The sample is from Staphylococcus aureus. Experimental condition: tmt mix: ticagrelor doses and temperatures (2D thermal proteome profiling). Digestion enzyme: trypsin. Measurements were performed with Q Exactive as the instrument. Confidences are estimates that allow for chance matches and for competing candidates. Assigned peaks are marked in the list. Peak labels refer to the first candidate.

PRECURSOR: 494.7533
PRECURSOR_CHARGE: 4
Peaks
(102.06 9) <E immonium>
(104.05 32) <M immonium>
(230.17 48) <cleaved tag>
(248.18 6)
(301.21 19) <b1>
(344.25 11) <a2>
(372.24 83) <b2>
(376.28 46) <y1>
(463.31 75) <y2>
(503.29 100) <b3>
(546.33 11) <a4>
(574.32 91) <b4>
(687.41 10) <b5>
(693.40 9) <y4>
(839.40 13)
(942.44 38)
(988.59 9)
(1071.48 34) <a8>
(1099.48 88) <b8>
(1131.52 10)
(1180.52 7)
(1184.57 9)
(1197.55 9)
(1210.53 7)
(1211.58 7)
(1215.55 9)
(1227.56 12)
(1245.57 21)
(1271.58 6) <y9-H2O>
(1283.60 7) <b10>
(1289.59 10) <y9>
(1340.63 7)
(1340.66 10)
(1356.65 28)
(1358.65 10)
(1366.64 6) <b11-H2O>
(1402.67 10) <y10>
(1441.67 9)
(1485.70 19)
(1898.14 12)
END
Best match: (tmt)-AAMALNMEIATESK(tmt) with a calcium ion in place of two protons (+37.947 Da); the site is not settled (90%)
Neutral mass: 1974.984 Da